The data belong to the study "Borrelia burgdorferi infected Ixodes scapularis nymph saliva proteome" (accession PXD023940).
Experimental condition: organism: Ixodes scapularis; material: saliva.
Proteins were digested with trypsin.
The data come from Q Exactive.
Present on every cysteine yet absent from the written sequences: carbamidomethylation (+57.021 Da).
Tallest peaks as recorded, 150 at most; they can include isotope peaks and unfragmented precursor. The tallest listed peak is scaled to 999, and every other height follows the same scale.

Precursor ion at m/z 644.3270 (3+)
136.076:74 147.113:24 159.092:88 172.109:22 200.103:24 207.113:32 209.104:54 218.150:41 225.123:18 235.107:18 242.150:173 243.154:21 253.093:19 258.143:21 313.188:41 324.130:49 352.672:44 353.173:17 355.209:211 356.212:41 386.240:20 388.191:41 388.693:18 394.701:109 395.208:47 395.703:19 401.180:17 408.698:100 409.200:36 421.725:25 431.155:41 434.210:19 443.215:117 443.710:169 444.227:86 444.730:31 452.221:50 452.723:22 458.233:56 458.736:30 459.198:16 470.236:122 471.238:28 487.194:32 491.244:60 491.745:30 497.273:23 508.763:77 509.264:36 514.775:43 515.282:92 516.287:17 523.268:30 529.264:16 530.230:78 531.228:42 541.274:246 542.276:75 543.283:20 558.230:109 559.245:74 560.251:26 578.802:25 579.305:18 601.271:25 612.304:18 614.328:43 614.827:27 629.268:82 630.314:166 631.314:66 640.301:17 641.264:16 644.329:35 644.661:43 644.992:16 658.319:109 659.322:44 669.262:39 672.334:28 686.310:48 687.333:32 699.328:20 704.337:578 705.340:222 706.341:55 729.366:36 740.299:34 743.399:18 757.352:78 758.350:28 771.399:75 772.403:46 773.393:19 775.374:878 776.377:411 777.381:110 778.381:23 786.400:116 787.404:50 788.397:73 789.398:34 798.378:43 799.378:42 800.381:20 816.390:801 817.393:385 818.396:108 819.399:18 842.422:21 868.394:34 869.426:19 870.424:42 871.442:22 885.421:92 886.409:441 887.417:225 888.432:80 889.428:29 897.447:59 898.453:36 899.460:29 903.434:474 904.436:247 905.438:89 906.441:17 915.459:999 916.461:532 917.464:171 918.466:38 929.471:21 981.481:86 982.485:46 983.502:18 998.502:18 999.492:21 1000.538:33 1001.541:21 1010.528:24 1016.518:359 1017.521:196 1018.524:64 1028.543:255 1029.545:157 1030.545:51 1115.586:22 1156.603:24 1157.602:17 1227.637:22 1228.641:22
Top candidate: SGLKEDWVLQAYADHAK, probability 0.99
Modified residues: none | Calculated monoisotopic mass: 1929.9585 Da | Order not shown by the fragments: S1-L3
Peak annotations:
  136.076 Y immonium
  147.113 y1
  159.092 W immonium
  172.109 int(QA-CO)
  200.103 int(QA)
  207.113 int(AY-CO)
  209.104 int(HA)
  218.150 y2
  235.107 int(AY)
  242.150 int(LQ)
  243.154 int(LQ) M+1
  253.093 int(DH)
  258.143 b3
  313.188 int(LQA)
  324.130 int(ADH)
  352.672 y6^2+
  353.173 y6^2+ M+1
  355.209 y3
  356.212 y3 M+1
  386.240 b4
  388.191 y7^2+
  388.693 y7^2+ M+1
  401.180 int(DWV)
  408.698 b7^2+
  409.200 b7^2+ M+1
  431.155 int(EDW)
  443.215 y8-H2O^2+
  443.710 y8-NH3^2+
  452.221 y8^2+
  452.723 y8^2+ M+1
  458.233 b8^2+
  458.736 b8^2+ M+1
  470.236 y4
  471.238 y4 M+1
  487.194 int(YADH)
  497.273 b5-H2O
  508.763 y9^2+
  509.264 y9^2+ M+1
  514.775 b9^2+
  515.282 b5
  516.287 b5 M+1
  523.268 y5-H2O
  541.274 y5
  542.276 y5 M+1
  543.283 y5 M+2
  578.802 b10^2+
  579.305 b10^2+ M+1
  612.304 b6-H2O
  614.328 b11^2+
  614.827 b11^2+ M+1
  630.314 b6
  631.314 b6 M+1
  644.329 precursor^3+
  644.661 precursor^3+ M+1
  644.992 precursor^3+ M+2
  704.337 y6
  705.340 y6 M+1
  706.341 y6 M+2
  775.374 y7
  776.377 y7 M+1
  777.381 y7 M+2
  778.381 y7 M+3
  788.397 a7
  789.398 a7 M+1
  798.378 b7-H2O
  799.378 b7-H2O M+1
  800.381 b7-H2O M+2
  816.390 b7
  817.393 b7 M+1
  818.396 b7 M+2
  819.399 b7 M+3
  885.421 y8-H2O
  886.409 y8-NH3
  887.417 y8-NH3 M+1
  897.447 b8-H2O
  898.453 b8-H2O M+1
  899.460 b8-H2O M+2
  903.434 y8
  904.436 y8 M+1
  905.438 y8 M+2
  906.441 y8 M+3
  915.459 b8
  916.461 b8 M+1
  917.464 b8 M+2
  918.466 b8 M+3
  998.502 y9-H2O
  999.492 y9-NH3
  1010.528 b9-H2O
  1016.518 y9
  1017.521 y9 M+1
  1018.524 y9 M+2
  1028.543 b9
  1029.545 b9 M+1
  1030.545 b9 M+2
  1115.586 y10
  1156.603 b10
  1157.602 b10 M+1
  1227.637 b11
  1228.641 b11 M+1